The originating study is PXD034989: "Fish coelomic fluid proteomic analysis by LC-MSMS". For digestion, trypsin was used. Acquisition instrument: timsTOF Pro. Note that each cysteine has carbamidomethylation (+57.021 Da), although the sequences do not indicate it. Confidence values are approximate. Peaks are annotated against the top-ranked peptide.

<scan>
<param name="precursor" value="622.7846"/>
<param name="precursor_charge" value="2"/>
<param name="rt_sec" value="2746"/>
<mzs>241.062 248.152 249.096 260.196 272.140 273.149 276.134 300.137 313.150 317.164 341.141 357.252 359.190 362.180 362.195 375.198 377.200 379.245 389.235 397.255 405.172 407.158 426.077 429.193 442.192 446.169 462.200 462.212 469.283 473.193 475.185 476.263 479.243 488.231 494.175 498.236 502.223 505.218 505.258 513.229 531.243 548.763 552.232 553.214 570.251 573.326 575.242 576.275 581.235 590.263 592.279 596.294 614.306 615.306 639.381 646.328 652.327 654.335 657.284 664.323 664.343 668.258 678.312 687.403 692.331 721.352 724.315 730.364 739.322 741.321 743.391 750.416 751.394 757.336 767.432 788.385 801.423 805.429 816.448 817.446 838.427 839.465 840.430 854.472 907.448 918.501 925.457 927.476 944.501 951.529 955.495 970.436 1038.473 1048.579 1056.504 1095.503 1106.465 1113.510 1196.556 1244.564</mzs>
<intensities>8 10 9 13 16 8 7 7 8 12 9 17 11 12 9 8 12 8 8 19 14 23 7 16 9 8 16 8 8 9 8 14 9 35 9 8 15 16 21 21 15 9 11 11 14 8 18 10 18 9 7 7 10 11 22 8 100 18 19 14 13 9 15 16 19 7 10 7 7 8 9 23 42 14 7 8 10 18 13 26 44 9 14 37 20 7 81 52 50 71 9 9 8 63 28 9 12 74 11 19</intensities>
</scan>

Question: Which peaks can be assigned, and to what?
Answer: 359.190 = y3-H2O, 375.198 = int VFQ, 377.200 = y3, 405.172 = int FQE, 488.231 = y4-NH3, 494.175 = b5, 505.258 = y4, 652.327 = y5, 751.394 = y6, 838.427 = y7, 907.448 = y8-H2O, 925.457 = y8, 1056.504 = y9, 1095.503 = y10-H2O, 1113.510 = y10, 1244.564 = prec

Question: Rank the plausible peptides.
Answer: MGMSSVFQETK
Match confidence: 0.99

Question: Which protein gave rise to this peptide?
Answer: Leukocyte elastase inhibitor (LOC113063179, A0A6P6LXI0, Carassius auratus), residues 296 to 306 (not unique: other genes encoding it, 39).

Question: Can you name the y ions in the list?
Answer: y3, y4, y5, y6, y7, y8, y9 and y10.